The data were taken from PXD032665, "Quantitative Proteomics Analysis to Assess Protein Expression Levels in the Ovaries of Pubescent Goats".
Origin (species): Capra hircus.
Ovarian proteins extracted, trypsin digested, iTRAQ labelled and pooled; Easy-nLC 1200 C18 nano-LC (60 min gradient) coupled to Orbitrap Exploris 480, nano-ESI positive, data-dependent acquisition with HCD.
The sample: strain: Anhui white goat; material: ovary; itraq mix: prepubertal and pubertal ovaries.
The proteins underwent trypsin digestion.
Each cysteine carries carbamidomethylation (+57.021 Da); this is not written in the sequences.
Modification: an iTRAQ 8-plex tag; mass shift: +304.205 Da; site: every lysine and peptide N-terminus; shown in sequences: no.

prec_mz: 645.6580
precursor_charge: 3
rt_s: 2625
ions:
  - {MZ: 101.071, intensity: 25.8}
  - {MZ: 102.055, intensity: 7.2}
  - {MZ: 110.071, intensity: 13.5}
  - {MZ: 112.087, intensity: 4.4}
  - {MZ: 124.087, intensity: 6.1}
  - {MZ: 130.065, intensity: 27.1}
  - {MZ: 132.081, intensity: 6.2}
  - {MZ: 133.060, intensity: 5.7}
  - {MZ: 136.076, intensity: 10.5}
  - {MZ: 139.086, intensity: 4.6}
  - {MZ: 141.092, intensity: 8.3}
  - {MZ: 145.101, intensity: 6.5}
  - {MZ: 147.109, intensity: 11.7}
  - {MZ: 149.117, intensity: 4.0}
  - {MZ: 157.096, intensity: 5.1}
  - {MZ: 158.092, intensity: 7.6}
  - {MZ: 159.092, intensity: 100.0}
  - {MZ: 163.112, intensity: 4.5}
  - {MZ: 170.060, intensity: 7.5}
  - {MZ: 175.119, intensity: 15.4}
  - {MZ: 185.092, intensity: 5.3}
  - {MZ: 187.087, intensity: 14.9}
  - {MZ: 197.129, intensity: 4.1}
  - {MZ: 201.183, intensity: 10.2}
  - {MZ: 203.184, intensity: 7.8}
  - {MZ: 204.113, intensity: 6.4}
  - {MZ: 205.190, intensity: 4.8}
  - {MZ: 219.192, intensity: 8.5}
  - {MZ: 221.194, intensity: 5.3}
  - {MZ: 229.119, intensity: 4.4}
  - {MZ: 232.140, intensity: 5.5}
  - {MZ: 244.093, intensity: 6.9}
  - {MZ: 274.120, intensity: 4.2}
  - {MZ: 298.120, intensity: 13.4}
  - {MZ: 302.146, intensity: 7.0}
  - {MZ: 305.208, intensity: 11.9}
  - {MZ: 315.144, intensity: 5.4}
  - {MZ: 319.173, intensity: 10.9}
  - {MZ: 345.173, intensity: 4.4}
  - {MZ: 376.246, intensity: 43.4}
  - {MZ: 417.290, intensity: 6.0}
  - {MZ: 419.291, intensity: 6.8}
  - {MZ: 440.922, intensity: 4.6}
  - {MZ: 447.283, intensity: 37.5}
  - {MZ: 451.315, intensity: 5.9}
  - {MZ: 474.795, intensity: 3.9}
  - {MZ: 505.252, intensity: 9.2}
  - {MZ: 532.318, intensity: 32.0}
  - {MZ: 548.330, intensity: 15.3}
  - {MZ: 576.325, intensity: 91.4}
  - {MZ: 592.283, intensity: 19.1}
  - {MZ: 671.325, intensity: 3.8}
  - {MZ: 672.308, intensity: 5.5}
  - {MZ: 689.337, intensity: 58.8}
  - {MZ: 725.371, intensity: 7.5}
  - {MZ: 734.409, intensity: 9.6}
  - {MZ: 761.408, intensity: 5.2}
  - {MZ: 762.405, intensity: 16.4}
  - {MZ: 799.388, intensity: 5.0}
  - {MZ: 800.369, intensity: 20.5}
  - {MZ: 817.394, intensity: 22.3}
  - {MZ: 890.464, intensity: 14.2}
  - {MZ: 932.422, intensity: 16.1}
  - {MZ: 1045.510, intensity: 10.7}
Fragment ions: y1 = 175.119; y2 = 232.140; y3 = 319.173; y4 = 505.252; y5 = 592.283; y6 = 689.337; y6++ = 345.173; y7 = 817.394; y8 = 932.422; y9 = 1045.510; b1 = 376.246; b2 = 447.283; b3 = 576.325; b4 = 762.405; b5 = 890.464; y1-NH3 = 158.092; y3-NH3 = 302.146; y6-H2O = 671.325; y6-NH3 = 672.308; y7-H2O = 799.388; y7-NH3 = 800.369; a2 = 419.291; a3 = 548.330; a4 = 734.409; internal PS-CO = 157.096; internal PS = 185.092; internal LD = 229.119; internal DQ = 244.093; internal SW = 274.120; internal WQ = 315.144; immonium Q = 101.071; immonium E = 102.055; immonium R-NH3 = 112.087; immonium W = 159.092
Call: AAEWQLDQPSWSGR (prob. 0.99)
Elemental formula: C79[13C]7H127N24[15N]O26
Monoisotopic mass: 1933.9589 Da
Bonds covered: 13 of 13
Observed mass: 1933.952 Da